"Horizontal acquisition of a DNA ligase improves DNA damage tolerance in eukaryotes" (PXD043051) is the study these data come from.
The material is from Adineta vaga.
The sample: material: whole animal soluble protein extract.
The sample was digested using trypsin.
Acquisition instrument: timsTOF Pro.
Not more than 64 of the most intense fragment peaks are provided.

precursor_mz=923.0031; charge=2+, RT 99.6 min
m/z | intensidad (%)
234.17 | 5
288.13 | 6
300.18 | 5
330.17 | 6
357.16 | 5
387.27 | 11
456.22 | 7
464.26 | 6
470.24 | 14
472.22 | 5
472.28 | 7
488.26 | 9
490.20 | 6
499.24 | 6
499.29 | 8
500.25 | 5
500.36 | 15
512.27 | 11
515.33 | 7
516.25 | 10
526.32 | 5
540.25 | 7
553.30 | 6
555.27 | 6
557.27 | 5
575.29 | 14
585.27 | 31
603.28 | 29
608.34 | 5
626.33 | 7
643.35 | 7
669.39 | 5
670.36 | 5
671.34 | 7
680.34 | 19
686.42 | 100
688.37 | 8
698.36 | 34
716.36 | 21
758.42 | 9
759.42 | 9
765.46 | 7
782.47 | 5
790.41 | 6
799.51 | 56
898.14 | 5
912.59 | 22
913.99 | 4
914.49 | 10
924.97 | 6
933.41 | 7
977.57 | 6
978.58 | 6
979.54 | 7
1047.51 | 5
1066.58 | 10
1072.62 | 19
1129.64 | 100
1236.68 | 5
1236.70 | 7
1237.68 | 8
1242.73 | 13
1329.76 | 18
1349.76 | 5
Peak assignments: 288.13 (internal TW) | 330.17 (b3) | 387.27 (y3) | 490.20 (internal DTWS) | 500.36 (y4) | 516.25 (b4) | 575.29 (a5) | 585.27 (b5-H2O) | 603.28 (b5) | 669.39 (y6-NH3) | 686.42 (y6) | 688.37 (a6) | 698.36 (b6-H2O) | 716.36 (b6) | 758.42 (y13^2+) | 782.47 (y7-NH3) | 799.51 (y7) | 912.59 (y8) | 913.99 (parent-H2O^2+) | 914.49 (parent-NH3^2+) | 933.41 (b8) | 1072.62 (y9) | 1129.64 (y10) | 1242.73 (y11) | 1329.76 (y12)
Best candidate: LDTWSIGC(cam)ILGELIVR
Reliability: 99%
Error: +2.7 ppm
Matched intensity: 67%
Cleavages seen: 10 of 15
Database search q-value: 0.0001
Measured neutral mass: 1843.992 Da
Order taken from the database: L1-T3, G11-E12, I14-R16